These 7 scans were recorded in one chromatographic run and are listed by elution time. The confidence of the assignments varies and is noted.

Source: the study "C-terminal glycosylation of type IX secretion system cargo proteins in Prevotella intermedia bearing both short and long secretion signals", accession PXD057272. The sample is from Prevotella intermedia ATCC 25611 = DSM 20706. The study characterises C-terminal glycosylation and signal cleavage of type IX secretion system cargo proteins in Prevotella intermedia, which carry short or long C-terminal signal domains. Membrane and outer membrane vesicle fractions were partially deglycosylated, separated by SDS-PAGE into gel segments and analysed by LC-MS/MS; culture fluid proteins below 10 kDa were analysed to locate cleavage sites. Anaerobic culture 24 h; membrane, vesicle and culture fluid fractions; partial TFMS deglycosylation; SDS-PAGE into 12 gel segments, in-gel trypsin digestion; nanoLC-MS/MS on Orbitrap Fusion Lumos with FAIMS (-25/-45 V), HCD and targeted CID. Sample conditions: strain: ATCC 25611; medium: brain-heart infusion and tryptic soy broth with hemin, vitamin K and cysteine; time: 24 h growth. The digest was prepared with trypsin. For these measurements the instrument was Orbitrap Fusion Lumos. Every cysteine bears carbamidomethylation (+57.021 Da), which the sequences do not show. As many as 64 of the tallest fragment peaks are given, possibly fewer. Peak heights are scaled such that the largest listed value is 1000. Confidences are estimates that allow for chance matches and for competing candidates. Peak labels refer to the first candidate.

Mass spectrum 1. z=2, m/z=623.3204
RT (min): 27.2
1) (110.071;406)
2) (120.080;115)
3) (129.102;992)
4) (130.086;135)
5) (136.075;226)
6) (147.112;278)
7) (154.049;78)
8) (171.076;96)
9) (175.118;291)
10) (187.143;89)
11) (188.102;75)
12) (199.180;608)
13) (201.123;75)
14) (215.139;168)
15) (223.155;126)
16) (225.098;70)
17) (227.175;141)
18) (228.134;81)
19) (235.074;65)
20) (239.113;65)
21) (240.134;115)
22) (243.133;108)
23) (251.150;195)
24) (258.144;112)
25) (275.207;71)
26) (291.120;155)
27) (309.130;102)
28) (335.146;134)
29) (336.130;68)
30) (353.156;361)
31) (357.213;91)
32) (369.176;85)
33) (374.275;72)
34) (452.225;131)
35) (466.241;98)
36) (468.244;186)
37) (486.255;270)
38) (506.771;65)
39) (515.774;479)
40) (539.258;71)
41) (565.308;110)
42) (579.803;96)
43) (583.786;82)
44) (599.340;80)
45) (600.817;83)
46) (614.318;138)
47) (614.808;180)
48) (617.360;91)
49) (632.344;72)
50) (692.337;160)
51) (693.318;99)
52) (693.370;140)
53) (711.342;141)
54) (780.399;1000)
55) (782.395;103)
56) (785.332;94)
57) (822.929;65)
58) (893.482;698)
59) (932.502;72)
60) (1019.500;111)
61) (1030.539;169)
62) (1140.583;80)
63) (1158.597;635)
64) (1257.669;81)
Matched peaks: 175.118 y1, 452.225 y3, 565.308 y4, 693.370 y5, 780.399 y6, 893.482 y7, 1030.539 y8, 515.774 y8^2+, 353.156 b3, 466.241 b4, 506.771 y8-H2O^2+, 335.146 b3-H2O, 336.130 b3-NH3, 188.102 a2, 614.318 p-H2O^2+, 614.808 p-NH3^2+, 110.071 H immonium
Call: NTHLSQLSW[Trp->Kynurenin]R (strong)
Elemental formula: C53H84N18O17
Mass error: +0.1 ppm
Bonds covered: 7 of 9

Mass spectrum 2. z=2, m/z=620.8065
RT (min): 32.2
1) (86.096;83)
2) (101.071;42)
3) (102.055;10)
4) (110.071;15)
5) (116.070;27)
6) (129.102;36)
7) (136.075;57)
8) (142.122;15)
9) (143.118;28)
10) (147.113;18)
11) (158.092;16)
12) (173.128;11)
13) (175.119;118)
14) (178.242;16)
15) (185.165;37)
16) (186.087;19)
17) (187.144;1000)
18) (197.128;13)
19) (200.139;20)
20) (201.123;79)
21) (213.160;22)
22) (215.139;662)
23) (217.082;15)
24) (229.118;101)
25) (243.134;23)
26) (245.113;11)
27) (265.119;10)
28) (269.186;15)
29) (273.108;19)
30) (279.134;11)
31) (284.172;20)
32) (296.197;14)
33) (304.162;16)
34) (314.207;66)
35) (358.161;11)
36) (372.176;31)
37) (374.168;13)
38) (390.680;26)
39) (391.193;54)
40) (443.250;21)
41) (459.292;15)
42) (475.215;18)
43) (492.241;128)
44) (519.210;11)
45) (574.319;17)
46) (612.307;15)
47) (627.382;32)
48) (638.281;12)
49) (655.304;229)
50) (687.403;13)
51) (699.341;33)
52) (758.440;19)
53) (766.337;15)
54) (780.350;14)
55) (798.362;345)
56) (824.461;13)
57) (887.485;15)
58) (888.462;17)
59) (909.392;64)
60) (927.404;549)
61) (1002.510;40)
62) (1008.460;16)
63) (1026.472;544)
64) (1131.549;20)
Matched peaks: 175.119 y1, 304.162 y2, 391.193 y3, 492.241 y4, 655.304 y5, 798.362 y6, 927.404 y7, 1026.472 y8, 215.139 b2, 314.207 b3, 443.250 b4, 158.092 y1-NH3, 374.168 y3-NH3, 475.215 y4-NH3, 638.281 y5-NH3, 780.350 y6-H2O, 390.680 y6-H2O^2+, 909.392 y7-H2O, 1008.460 y8-H2O, 197.128 b2-H2O, 296.197 b3-H2O, 187.144 a2, 185.165 int LV-CO, 201.123 int VE-CO, 213.160 int LV, 217.082 int SE, 229.118 int VE, 245.113 int EE[Methyl]-CO, 265.119 int YT, 273.108 int EE[Methyl], 372.176 int VEE[Methyl], 86.096 L/I immonium, 102.055 E immonium, 136.075 Y immonium
Call: TLVEE[Methyl]YTSER (strong)
Elemental formula: C53H85N13O21
Mass error: +0.1 ppm
Bonds covered: 8 of 9

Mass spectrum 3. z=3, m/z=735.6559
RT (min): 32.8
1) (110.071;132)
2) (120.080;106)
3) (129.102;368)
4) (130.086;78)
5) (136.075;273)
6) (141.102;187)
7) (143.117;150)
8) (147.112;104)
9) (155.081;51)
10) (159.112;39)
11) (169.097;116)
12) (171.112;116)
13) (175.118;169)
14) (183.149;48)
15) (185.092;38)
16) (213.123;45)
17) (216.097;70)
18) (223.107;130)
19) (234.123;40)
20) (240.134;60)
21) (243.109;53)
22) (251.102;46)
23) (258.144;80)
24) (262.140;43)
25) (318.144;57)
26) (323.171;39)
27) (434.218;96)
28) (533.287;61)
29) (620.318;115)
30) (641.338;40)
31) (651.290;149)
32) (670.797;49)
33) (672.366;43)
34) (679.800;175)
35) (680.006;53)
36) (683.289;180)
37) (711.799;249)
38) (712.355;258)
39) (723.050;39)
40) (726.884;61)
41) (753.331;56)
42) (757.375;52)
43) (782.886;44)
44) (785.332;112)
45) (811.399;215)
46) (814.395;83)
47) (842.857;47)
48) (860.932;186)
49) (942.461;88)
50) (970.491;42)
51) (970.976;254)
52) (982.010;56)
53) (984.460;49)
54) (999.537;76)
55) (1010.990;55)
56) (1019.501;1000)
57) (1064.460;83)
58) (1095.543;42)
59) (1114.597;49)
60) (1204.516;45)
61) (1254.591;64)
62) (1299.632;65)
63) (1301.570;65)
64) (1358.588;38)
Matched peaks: 175.118 y1, 434.218 y3, 533.287 y4, 620.318 y5, 757.375 y6, 814.395 y7, 1064.460 y9, 683.289 y12^2+, 711.799 y13^2+, 785.332 y14^2+, 171.112 b2, 258.144 b3, 1204.516 y11-CH4SO, 1301.570 y12-CH4SO, 651.290 y12-CH4SO^2+, 1358.588 y13-CH4SO, 679.800 y13-CH4SO^2+, 753.331 y14-CH4SO^2+, 240.134 b3-H2O, 143.117 a2, 110.071 H immonium, 120.080 F immonium, 136.075 Y immonium
Call: GLSYTNFGPGM[Oxidation]SM[Dioxidation]GHSVCVR (weak); GLSYTNFGP[Oxidation]GMSM[Dioxidation]GHSVCVR (very weak)
The peaks do not settle the modification site.

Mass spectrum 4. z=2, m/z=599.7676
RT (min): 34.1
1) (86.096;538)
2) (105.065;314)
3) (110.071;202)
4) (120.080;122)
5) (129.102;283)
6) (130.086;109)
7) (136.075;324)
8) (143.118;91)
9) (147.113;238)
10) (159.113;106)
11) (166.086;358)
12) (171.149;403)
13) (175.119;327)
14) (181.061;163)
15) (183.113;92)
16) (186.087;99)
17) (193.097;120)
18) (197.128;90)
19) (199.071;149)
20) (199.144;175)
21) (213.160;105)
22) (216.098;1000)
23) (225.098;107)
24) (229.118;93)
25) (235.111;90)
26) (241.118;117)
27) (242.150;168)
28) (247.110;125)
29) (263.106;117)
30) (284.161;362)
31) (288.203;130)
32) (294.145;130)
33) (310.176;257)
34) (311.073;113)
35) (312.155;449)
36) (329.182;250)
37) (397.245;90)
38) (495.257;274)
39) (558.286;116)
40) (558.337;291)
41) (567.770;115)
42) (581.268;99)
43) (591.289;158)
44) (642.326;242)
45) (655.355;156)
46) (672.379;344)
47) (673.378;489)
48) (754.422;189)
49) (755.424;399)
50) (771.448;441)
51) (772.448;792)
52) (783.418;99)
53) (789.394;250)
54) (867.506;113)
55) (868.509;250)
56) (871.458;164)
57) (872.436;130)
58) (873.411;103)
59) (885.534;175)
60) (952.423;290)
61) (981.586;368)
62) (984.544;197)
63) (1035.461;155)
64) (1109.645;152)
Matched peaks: 147.113 y1, 310.176 y2, 495.257 y4, 642.326 y5, 789.394 y6, 952.423 y7, 247.110 b2, 129.102 y1-H2O, 130.086 y1-NH3, 1035.461 y8-CH4SO, 183.113 b2-CH4SO, 567.770 p-CH4SO^2+, 120.080 F immonium, 136.075 Y immonium
Call: VM[Oxidation]M[Dioxidation]FFGQYK (strong)
Elemental formula: C55H79N11O15S2
Mass error: +0.7 ppm
Bonds covered: 6 of 8

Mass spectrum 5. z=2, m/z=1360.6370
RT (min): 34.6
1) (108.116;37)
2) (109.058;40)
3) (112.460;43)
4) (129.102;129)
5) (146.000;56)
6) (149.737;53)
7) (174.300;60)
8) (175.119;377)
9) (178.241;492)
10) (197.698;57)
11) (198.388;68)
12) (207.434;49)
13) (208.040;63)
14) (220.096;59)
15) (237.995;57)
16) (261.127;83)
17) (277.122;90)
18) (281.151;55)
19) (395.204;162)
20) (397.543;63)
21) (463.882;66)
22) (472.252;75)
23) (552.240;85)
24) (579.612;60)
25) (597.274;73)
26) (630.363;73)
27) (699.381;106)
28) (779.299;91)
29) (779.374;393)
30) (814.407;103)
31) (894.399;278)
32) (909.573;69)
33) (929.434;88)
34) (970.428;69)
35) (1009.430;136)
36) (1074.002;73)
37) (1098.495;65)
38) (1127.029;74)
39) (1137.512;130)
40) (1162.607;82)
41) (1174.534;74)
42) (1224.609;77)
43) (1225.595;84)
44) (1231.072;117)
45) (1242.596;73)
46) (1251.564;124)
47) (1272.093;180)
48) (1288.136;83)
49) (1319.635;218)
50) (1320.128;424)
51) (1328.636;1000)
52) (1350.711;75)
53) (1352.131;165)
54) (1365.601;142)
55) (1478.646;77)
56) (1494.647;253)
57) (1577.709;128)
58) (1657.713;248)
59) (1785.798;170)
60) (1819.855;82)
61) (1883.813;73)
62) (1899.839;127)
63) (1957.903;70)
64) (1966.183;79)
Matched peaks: 175.119 y1, 552.240 y4, 779.374 y6, 894.399 y7, 1009.430 y8, 1137.512 y9, 1251.564 y10, 1365.601 y11, 1494.647 y12, 1657.713 y13, 1785.798 y14, 1899.839 y15, 261.127 b2, 1328.636 p-CH4SO^2+, 1352.131 p-NH3^2+
Call: IM[Oxidation]LGGSFVNKYENNKDDNIM[Dioxidation]VDR (strong)
Elemental formula: C114H182N32O41S2
Mass error: +0.5 ppm
Bonds covered: 13 of 22

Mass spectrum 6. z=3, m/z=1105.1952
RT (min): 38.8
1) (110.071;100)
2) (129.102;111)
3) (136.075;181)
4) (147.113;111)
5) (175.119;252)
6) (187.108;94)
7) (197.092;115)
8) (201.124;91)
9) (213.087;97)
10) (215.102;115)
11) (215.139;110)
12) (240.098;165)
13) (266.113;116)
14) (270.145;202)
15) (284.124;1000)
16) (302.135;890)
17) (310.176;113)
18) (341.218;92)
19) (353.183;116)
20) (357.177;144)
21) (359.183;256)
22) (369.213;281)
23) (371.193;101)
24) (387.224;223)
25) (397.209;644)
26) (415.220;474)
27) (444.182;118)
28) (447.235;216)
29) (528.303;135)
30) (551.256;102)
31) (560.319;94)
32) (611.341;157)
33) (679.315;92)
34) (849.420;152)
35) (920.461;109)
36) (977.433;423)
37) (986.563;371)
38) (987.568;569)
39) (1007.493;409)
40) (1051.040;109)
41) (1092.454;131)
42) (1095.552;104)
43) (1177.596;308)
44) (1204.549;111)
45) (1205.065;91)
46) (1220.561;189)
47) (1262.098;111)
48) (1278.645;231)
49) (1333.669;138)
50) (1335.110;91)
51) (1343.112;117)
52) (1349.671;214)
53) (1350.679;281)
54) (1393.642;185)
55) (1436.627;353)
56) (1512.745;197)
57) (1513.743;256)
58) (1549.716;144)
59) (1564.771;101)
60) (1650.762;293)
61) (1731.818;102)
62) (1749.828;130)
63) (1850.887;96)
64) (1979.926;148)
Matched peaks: 147.113 y1, 310.176 y2, 447.235 y3, 977.433 y8, 1092.454 y9, 1220.561 y10, 1436.627 y12, 1549.716 y13, 1650.762 y14, 1749.828 y15, 1850.887 y16, 1979.926 y17, 1343.112 y24^2+, 1393.642 y25^2+, 215.102 b2, 302.135 b3, 415.220 b4, 528.303 b5, 129.102 y1-H2O, 1731.818 y15-H2O, 197.092 b2-H2O, 284.124 b3-H2O, 397.209 b4-H2O, 611.341 b6-H2O, 187.108 a2, 387.224 a4, 201.124 int SI, 215.139 int IT, 110.071 H immonium, 136.075 Y immonium
Call: [Delta:H(2)C(2)]-TSSIITYNSGNAVETVTISEKDGQETDHYK (strong)
Mass error: +0.1 ppm
Bonds covered: 17 of 29

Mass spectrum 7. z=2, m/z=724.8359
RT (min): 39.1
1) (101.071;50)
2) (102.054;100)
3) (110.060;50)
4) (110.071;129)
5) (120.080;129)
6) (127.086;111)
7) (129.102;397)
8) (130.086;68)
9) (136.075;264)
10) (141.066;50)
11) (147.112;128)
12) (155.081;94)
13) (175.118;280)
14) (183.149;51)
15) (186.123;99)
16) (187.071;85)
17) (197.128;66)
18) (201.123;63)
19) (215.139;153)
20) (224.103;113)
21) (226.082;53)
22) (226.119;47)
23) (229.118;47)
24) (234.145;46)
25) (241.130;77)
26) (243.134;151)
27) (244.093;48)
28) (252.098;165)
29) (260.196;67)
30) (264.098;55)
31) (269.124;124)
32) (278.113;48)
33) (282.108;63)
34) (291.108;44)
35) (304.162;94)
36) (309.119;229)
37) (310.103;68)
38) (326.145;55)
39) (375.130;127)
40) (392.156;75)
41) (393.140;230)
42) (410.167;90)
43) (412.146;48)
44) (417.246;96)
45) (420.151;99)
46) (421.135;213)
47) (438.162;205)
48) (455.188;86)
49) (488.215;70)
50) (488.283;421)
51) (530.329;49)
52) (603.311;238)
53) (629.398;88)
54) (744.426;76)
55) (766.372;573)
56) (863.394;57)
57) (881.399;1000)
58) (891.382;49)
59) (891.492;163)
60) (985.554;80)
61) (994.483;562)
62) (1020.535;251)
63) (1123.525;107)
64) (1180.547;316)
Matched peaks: 175.118 y1, 304.162 y2, 417.246 y3, 488.283 y4, 603.311 y5, 766.372 y6, 881.399 y7, 994.483 y8, 1123.525 y9, 1180.547 y10, 155.081 b1, 269.124 b2, 326.145 b3, 455.188 b4, 863.394 y7-H2O, 252.098 b2-NH3, 309.119 b3-NH3, 438.162 b4-NH3, 127.086 a1, 241.130 a2, 187.071 int GE, 201.123 int ID-CO, 215.139 int EI-CO, 229.118 int ID, 243.134 int EI, 101.071 Q immonium, 102.054 E immonium, 136.075 Y immonium
Call: [Delta:H(2)C(2)]-QNGEIDYDALER (strong)
Mass error: -0.5 ppm
Bonds covered: 11 of 11